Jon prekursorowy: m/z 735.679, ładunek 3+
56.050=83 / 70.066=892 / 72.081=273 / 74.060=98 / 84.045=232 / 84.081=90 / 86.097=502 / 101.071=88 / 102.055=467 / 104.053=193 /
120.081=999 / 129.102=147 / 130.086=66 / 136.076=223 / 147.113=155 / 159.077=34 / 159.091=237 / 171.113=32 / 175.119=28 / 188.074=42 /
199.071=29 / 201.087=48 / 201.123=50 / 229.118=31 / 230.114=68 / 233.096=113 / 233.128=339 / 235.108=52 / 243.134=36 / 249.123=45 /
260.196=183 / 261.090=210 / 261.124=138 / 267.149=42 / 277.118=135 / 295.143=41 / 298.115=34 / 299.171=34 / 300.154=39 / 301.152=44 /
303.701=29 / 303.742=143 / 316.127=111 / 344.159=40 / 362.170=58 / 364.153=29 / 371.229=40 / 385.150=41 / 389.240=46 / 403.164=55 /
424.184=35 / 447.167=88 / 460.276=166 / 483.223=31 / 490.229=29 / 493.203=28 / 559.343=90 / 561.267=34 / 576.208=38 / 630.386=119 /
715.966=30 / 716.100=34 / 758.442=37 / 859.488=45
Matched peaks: immonium P = 70.07, immonium V = 72.08, y1(2+) = 74.06, immonium E-18 = 84.05, immonium K-17 = 84.08, immonium L/I = 86.10, immonium Q = 101.07, immonium E = 102.06, immonium M = 104.05, immonium F = 120.08, y1-18 = 129.10, y1-17 = 130.09, immonium Y = 136.08, y1 = 147.11, immonium W = 159.09, internal-AV = 171.11, internal-AE = 201.09, internal-TQ = 230.11, a2 = 233.10, internal-PY-28 = 233.13, internal-SF = 235.11, internal-EL = 243.13, internal-FE-28 = 249.12, y2 = 260.20, b2 = 261.09, internal-PY = 261.12, internal-FF-28 = 267.15, internal-FE = 277.12, internal-FF = 295.14, internal-QAV = 299.17, internal-VAE = 300.15, internal-TQA = 301.15, internal-EW = 316.13, internal-PYT-18 = 344.16, internal-PYT = 362.17, internal-ESF = 364.15, y3-18 = 371.23, internal-WES-18 = 385.15, y3 = 389.24, internal-WES = 403.16, internal-FFE = 424.18, b3 = 447.17, y4 = 460.28, internal-PYTQ = 490.23, y5 = 559.34, internal-PYTQA = 561.27, b4 = 576.21, y6 = 630.39, y7 = 758.44, y8 = 859.49
Candidates, best first:
- MEWESFFEPYTQAVAELK, probability 0.99
Elemental formula: C103H145N21O31S
Monoisotopic mass: 2204.0136 Da
Share of listed intensity explained: 92%
Backbone bonds with an ion: 11 of 17
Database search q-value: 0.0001
Organism: Fructobacillus tropaeoli
Neutral mass: 2204.015 Da

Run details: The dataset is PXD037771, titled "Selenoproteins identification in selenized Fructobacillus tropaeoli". The sample under study is from Fructobacillus tropaeoli. The study examines how the lactic acid bacterium Fructobacillus tropaeoli CRL 2034 makes selenoproteins. Cells were grown with 0 or 5 ppm selenium, and their cell-free extracts were separated by size-exclusion chromatography with selenium detection by ICP-MS. The main selenium peak was then digested and analysed by shotgun proteomics. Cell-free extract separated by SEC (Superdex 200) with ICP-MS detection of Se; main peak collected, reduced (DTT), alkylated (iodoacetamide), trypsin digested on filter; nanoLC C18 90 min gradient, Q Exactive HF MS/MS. Conditions of this sample: strain: CRL 2034; material: cell-free extract; medium: MRSf; time: 24 h growth; extract: size-exclusion chromatography selenium peak fraction, trypsin digest. The sample was digested using trypsin. Acquisition details: instrument Q Exactive HF, fragmentation HCD.